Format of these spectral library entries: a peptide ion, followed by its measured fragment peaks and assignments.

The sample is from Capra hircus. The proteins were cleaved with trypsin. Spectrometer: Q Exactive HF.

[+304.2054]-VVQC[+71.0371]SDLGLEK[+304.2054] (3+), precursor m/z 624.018
[101.071] 13 <imm Q>
[102.055] 6 <imm E>
[104.016] 9
[110.071] 16
[129.066] 3
[129.103] 5
[130.032] 10
[130.061] 3
[130.087] 3
[131.118] 3
[139.087] 7
[141.091] 14
[141.104] 5
[143.106] 4
[143.118] 10 <int(LG-CO)>
[145.100] 10
[147.059] 22
[147.109] 23
[149.116] 9
[153.108] 5
[157.097] 5
[159.103] 7
[162.033] 7
[163.111] 5
[165.117] 3
[169.133] 10
[171.113] 6 <int(LG)>
[175.119] 3
[196.022] 3
[197.129] 7
[198.087] 4
[201.123] 5 <int(DL-CO)>
[201.182] 24
[203.183] 36
[205.190] 10
[215.140] 4 <int(LE-CO)>
[219.192] 15
[221.194] 26
[223.200] 13
[225.124] 2 <int(LE-H2O)>
[228.134] 7 <int(VQ)>
[229.118] 3 <int(DL)>
[242.151] 7
[243.134] 2 <int(LE)>
[252.176] 2
[258.091] 3
[258.146] 5
[275.119] 3
[280.166] 3
[286.085] 5
[286.141] 3
[294.183] 5
[296.195] 3
[304.221] 5
[305.207] 21
[313.188] 3
[323.218] 7
[342.156] 2
[344.164] 3
[350.719] 4
[359.103] 7
[374.228] 3
[376.281] 12 <a1>
[377.112] 9 <int(C[+71.0371]SD)>
[380.240] 5
[393.250] 4
[399.180] 3
[403.278] 5
[404.276] 100 <b1>
[419.783] 2
[450.312] 3
[451.313] 42 <y1>
[475.354] 6 <a2>
[487.159] 7
[488.311] 4
[494.306] 9
[502.342] 4
[503.345] 55 <b2>
[508.335] 5
[520.368] 4
[543.824] 3
[562.347] 10 <y2-H2O>
[580.356] 36 <y2>
[595.367] 16
[603.412] 4 <a3>
[604.400] 2
[630.399] 3
[631.403] 39 <b3>
[693.440] 8 <y3>
[694.434] 10
[700.423] 3
[750.460] 25 <y4>
[777.455] 3 <a4>
[805.451] 6 <b4>
[863.542] 3 <y5>
[890.562] 4
[892.477] 3 <b5>
[989.500] 3 <b6-H2O>
[1007.510] 39 <b6>
[1177.618] 11 <b8>
Reliability: 90%

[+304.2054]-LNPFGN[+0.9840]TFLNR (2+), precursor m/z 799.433
[102.055] 5
[104.332] 3
[110.072] 6
[112.087] 4 <imm R-NH3>
[139.087] 4
[141.092] 7
[141.104] 4
[143.106] 4
[145.101] 15
[147.109] 18
[149.116] 7
[157.097] 4
[158.093] 5 <y1-NH3>
[159.104] 6
[163.111] 12
[169.098] 3
[171.195] 2
[171.198] 2
[171.227] 4
[171.303] 3
[175.119] 30 <y1>
[201.182] 21
[201.973] 3
[203.184] 14
[205.190] 6
[217.135] 8 <int(PF-CO)>
[219.193] 8
[221.128] 3 <int(TF-CO)>
[221.195] 7
[223.202] 3
[226.119] 4
[227.409] 6
[227.439] 9
[228.135] 4 <int(LN)>
[245.128] 5 <int(PF)>
[249.124] 8 <int(TF)>
[254.124] 3
[255.110] 6
[259.094] 8
[272.136] 11 <y2-NH3>
[289.164] 6 <y2>
[302.151] 5 <int(PFG)>
[304.226] 11
[305.207] 13
[312.147] 3
[333.062] 3
[362.211] 3
[368.196] 3
[385.218] 5 <y3-NH3>
[390.298] 11 <a1>
[402.250] 5 <y3>
[404.197] 3
[417.174] 3
[418.294] 39 <b1>
[422.060] 3
[451.316] 5
[460.277] 3
[465.846] 3
[485.909] 3
[487.314] 4
[489.298] 3
[504.342] 7 <a2>
[532.338] 29 <b2>
[549.317] 5 <y4>
[584.525] 3
[606.339] 7
[632.347] 4 <y5-H2O>
[633.337] 8 <y5-NH3>
[647.273] 3
[650.363] 100 <y5>
[676.342] 5
[719.383] 10
[730.358] 6
[747.379] 7 <y6-H2O>
[748.373] 6 <y6-NH3>
[765.393] 9 <y6>
[804.415] 3 <y7-H2O>
[822.409] 11 <y7>
[833.481] 4 <b5>
[969.482] 9 <y8>
[1049.535] 7
[1066.532] 34 <y9>
[1163.564] 6 <y10-NH3>
[1180.570] 14 <y10>
[1181.596] 3
[1191.566] 3
[1196.582] 3
[1293.662] 24
[1455.783] 3
Reliability: 99%